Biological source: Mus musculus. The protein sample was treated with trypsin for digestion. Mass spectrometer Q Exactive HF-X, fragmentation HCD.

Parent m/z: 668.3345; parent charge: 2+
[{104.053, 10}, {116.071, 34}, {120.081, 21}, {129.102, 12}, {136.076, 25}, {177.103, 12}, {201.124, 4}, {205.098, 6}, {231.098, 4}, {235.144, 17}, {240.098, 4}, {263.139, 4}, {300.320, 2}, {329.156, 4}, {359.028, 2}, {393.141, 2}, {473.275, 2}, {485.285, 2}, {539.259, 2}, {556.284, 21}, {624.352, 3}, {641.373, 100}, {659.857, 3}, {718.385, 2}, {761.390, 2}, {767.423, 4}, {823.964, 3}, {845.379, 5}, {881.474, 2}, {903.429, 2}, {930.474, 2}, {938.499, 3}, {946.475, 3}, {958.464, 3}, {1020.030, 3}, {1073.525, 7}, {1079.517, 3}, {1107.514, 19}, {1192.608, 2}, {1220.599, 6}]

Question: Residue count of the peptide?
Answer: The peptide has 11 residues.

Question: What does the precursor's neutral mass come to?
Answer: Neutral mass: 1334.654 Da; formula: (m/z − 1.00728) × 2.

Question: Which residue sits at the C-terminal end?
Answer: Proline, written P.

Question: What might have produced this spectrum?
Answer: YVGIEREMEIP (confidence 99%)

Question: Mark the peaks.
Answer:
- 104.05: M immonium
- 116.07: y1
- 136.08: Y immonium
- 235.14: a2
- 263.14: b2
- 718.39: b6
- 903.43: y7
- 1073.53: y9
- 1079.52: a9
- 1107.51: b9
- 1192.61: a10
- 1220.60: b10

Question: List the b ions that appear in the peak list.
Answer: b2, b6, b9 and b10.

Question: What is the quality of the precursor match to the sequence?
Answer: Calc. m/z 668.3343, error +0.3 ppm.

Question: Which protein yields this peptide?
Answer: Histone-lysine N-methyltransferase EZH2 (Ezh2, Q61188), residues 736 to 746.